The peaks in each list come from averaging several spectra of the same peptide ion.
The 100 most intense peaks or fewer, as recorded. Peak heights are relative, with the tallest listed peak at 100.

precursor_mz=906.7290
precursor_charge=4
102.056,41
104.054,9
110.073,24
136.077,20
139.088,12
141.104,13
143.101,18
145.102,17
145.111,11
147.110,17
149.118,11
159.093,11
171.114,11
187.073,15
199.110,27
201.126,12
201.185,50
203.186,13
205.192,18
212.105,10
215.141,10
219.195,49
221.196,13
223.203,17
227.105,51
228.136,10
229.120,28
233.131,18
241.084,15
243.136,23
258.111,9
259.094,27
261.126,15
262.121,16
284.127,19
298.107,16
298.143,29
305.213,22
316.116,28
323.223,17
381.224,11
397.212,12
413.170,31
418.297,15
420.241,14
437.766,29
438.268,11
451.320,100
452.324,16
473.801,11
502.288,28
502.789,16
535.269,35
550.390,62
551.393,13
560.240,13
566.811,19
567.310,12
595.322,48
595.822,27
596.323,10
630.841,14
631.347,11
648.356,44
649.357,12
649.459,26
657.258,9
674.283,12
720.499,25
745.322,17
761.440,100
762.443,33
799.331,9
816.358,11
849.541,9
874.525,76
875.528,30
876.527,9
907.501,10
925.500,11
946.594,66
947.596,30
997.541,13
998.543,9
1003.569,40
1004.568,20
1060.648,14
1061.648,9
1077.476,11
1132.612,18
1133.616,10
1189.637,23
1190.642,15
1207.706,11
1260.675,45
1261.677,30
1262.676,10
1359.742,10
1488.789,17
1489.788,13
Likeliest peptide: [+304.2054]-DDLLLEEGAVELPEGEFNAAFNPEAVVK[+304.2054]
ID confidence: firm
Formula: C149[13C]14H255N37[15N]2O53; Matched intensity: 56%; Backbone bonds with an ion: 19 of 27; Source protein: 3-mercaptopyruvate sulfurtransferase (sseA, P31142); Location: 129-156; Taxon: Escherichia coli
Fragment ions:
Imm-E	102.056
int GAV	228.136
int EGA	258.111
int PEG	284.127
int EEG-H2O	298.107
int PEA	298.143
tag ion	305.213
int EEG	316.116
int LPEG	397.212
int PEGE	413.170
b1	420.241
y1	451.320
y1 isotope	452.324
y6++	473.801
b2	535.269
y2	550.390
y2 isotope	551.393
int PEGEF	560.240
b3	648.356
b3 isotope	649.357
y3	649.459
int PEGEFN	674.283
y4	720.499
b4	761.440
b4 isotope	762.443
y5	849.541
b5	874.525
b5 isotope	875.528
b5 2nd isotope	876.527
y6	946.594
y6 isotope	947.596
b6	1003.569
b6 isotope	1004.568
y7	1060.648
y7 isotope	1061.648
b7	1132.612
b7 isotope	1133.616
b8	1189.637
b8 isotope	1190.642
y8	1207.706
b9	1260.675
b9 isotope	1261.677
b9 2nd isotope	1262.676
b10	1359.742
b11	1488.789
b11 isotope	1489.788

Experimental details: The sample under study is from Escherichia coli. Peptides were fragmented with HCD.